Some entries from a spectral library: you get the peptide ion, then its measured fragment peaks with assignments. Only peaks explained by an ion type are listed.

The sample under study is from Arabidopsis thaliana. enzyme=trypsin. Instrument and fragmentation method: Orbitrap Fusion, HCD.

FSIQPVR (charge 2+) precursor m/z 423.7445
"120.08","1.000" [immonium F]
"371.24","0.578" [y(3)]
"86.10","0.563" [immonium L/I]
"699.41","0.377" [y(6)]
"612.38","0.333" [y(5)]
"499.30","0.296" [y(4)]
"207.11","0.248" [a(2)]
"175.12","0.228" [y(1)]
"354.21","0.153" [y(3)-17]
"482.27","0.149" [y(4)-17]
"235.11","0.141" [b(2)]
"481.29","0.101" [y(4)-18]
"173.13","0.100" [int. SI-28]
"201.12","0.058" [int. SI]
"197.13","0.047" [int. PV]
"101.07","0.045" [immonium Q]
"217.10","0.038" [b(2)-18]
"330.18","0.037" [b(3)-18]
"169.13","0.034" [int. PV-28]
"84.04","0.032" [immonium Q-17]
"681.41","0.030" [y(6)-18]
"325.19","0.024" [int. QPV]
"158.09","0.023" [y(1)-17]
"353.23","0.021" [y(3)-18]
"329.18","0.020" [int. SIQ]
"257.16","0.017" [y(2)-17]
"274.18","0.017" [y(2)]
"226.12","0.014" [int. QP]
Est. probability: 99%

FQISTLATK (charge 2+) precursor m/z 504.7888
"120.08","1.000" [immonium F]
"733.45","0.547" [y(7)]
"276.13","0.363" [b(2)]
"620.36","0.260" [y(6)]
"259.11","0.139" [b(2)-17]
"319.20","0.124" [y(3)]
"844.48","0.104" [y(8)-17]
"422.25","0.103" [y(8)-18(2+)]
"248.16","0.095" [y(2)]
"86.10","0.080" [immonium L/I]
"373.21","0.061" [int. STLA]
"533.33","0.058" [y(5)]
"302.17","0.048" [y(3)-17]
"432.28","0.047" [y(4)]
"861.50","0.047" [y(8)]
"715.44","0.045" [y(7)-18]
"147.11","0.033" [y(1)]
"230.15","0.031" [y(2)-18]
"129.10","0.030" [y(1)-18]
"84.04","0.025" [immonium Q-17]
"84.08","0.021" [immonium K-17]
Est. probability: 99%

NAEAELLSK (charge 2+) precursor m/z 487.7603
"158.09","1.000" [a(2)]
"234.14","0.460" [y(2)]
"186.09","0.450" [b(2)]
"347.23","0.280" [y(3)]
"660.39","0.256" [y(6)]
"87.06","0.215" [a(1)]
"460.31","0.202" [y(4)]
"102.05","0.183" [immonium E]
"314.17","0.180" [int. AEL]
"169.06","0.168" [b(2)-17]
"330.13","0.155" [int. EAE]
"86.10","0.155" [immonium L/I]
"147.11","0.150" [y(1)]
"789.43","0.148" [y(7)]
"129.10","0.144" [y(1)-18]
"315.13","0.140" [b(3)]
"216.14","0.085" [y(2)-18]
"589.36","0.083" [y(5)]
"298.10","0.082" [b(3)-17]
"130.09","0.074" [y(1)-17]
"84.08","0.070" [immonium K-17]
"443.21","0.062" [int. EAEL]
"312.12","0.059" [int. EAE-18]
"84.04","0.055" [immonium E-18]
"771.42","0.031" [y(7)-18]
"427.25","0.031" [int. AELL]
"314.21","0.025" [int. LLS]
"217.14","0.022" [y(2)-18+i]
Est. probability: 99%

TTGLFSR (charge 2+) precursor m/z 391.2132
"579.33","1.000" [y(5)]
"409.22","0.397" [y(3)]
"175.11","0.368" [a(2)]
"74.06","0.285" [a(1)]
"120.08","0.254" [immonium F]
"522.30","0.205" [y(4)]
"86.10","0.156" [immonium L/I]
"680.38","0.150" [y(6)]
"245.12","0.142" [y(2)-17]
"185.09","0.136" [b(2)-18]
"203.10","0.135" [b(2)]
"242.11","0.134" [b(3)-18]
"262.15","0.133" [y(2)]
"175.12","0.103" [y(1)]
"143.12","0.092" [int. GL-28]
"235.11","0.065" [int. FS]
"158.09","0.063" [y(1)-17]
"112.09","0.062" [immonium R-17]
"171.11","0.043" [int. GL]
"318.18","0.041" [int. GLF]
"159.08","0.039" [int. TG]
Est. probability: 99%